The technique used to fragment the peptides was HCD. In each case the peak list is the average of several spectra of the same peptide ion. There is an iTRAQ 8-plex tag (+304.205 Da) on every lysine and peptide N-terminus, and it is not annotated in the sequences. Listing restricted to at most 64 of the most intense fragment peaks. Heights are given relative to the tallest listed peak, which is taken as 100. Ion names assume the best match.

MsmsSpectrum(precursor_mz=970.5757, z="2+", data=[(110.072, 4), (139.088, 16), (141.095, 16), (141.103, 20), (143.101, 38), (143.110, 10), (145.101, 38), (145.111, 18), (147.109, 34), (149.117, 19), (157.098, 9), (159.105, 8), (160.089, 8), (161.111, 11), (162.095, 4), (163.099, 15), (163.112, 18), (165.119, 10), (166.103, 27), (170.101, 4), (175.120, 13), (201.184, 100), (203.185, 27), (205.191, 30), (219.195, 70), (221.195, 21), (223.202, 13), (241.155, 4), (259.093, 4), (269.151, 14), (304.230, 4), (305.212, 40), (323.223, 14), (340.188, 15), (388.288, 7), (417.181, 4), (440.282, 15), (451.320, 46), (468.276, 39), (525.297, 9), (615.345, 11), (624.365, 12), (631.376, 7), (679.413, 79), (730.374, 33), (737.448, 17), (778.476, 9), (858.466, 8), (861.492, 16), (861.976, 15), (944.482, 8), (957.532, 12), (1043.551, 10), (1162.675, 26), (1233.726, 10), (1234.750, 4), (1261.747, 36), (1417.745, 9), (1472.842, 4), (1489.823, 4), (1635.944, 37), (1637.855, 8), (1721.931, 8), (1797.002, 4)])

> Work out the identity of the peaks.
305.212 whole tag; 440.282 a(1); 451.320 y(1); 468.276 b(1); 615.345 b(2); 631.376 b(5)²⁺; 679.413 y(3); 730.374 b(3); 778.476 y(4); 1162.675 b(4); 1261.747 b(5); 1489.823 b(7)

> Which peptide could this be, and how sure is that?
YFDKVPMK
Reliability: near certain, 99%
Alternative assignments: -

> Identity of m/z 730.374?
The peak at m/z 730.374 is assigned to b(3), which represents the first 3 residues (YFD), charge 1+.

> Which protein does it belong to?
2,3,4,5-tetrahydropyridine-2,6-dicarboxylate N-succinyltransferase (dapD, P0A9D8), residues 82 to 89.

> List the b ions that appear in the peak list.
b1, b2, b3, b4, b5 and b7.